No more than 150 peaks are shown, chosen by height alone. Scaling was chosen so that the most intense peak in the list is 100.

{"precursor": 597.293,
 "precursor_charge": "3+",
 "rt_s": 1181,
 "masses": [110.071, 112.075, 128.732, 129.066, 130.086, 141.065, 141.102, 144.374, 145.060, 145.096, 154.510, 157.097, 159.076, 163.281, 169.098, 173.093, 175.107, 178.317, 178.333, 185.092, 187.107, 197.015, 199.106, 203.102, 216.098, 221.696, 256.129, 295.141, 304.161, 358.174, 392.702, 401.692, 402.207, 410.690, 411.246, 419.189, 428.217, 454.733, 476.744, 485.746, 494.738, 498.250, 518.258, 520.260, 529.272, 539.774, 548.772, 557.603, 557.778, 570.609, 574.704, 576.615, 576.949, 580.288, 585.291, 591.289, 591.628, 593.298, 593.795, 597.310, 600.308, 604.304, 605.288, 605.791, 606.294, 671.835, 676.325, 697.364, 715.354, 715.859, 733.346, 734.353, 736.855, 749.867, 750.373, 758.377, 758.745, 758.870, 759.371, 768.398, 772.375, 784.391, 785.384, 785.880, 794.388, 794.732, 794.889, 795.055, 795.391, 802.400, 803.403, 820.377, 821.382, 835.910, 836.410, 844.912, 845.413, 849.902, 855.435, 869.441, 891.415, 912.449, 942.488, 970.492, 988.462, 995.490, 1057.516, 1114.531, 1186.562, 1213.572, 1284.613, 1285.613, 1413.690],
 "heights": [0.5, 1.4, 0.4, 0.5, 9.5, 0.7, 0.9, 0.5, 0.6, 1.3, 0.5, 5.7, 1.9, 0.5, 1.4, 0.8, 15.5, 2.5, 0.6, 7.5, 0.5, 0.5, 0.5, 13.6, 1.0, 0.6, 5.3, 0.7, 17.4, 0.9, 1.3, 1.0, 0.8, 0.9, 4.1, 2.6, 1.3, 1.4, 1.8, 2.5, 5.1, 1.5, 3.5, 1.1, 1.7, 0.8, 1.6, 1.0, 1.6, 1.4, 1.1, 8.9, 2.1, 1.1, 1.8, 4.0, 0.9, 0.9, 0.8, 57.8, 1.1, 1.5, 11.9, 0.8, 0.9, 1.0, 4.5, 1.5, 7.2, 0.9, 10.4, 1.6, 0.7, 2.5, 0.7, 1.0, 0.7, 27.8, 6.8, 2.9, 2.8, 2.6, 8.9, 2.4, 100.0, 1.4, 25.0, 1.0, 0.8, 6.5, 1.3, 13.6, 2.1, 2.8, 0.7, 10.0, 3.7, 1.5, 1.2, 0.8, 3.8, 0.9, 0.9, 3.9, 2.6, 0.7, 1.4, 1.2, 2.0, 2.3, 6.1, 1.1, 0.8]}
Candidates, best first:
1) TTASSRPTPASGASVDER (0.99)
PTMs: none
Formula: C71H120N24O30
Backbone bonds with an ion: 15 of 17
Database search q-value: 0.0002
Measured neutral mass: 1788.857 Da
Order not fixed by the main ion series: P7-T8, E17-R18
Identified fragments:
int GA 129.07
int AS-H2O 141.07
int PA-CO 141.10
int SG 145.06
int TA-CO 145.10
int AS 159.08
int PA 169.10
int TA 173.09
a2 175.11
b2-H2O 185.09
int SV 187.11
int PT 199.11
b2 203.10
int ASG 216.10
b3-H2O 256.13
y2 304.16
y7-H2O++ 358.17
b8-H2O++ 392.70
int ASSR 402.21
y8++ 410.69
y3 419.19
b10-H2O++ 476.74
b10++ 485.75
y10++ 494.74
y4 518.26
b11-H2O++ 520.26
b12-H2O++ 548.77
b12++ 557.78
precursor-H2O+++ 591.29
precursor-H2O+++ 13C 591.63
b13++ 593.30
b13++ 13C 593.80
b6 604.30
y5 605.29
y5 13C 606.29
y13++ 671.84
y6 676.33
y14++ 715.35
y14++ 13C 715.86
y7 733.35
y7 13C 734.35
y15-H2O++ 749.87
y15-H2O++ 13C 750.37
y15++ 758.87
y15++ 13C 759.37
b8-H2O 784.39
b8-NH3 785.38
y16++ 794.39
y16++ 13C 794.89
y16++ 13C2 795.39
b8 802.40
b8 13C 803.40
y8 820.38
y8 13C 821.38
y17-H2O++ 835.91
y17-H2O++ 13C 836.41
y17++ 844.91
y17++ 13C 845.41
y9 891.42
b10 970.49
y10 988.46
b11 1057.52
y12 1186.56

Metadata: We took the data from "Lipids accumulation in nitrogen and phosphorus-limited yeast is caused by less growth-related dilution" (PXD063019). Species in the dataset: Yarrowia lipolytica and Rhodotorula toruloides. Recorded for this sample: strain: IFO0880; material: cells; method: label-free data-dependent acquisition, Orbitrap Fusion Lumos. Protease: trypsin. Fragmentation mode: HCD.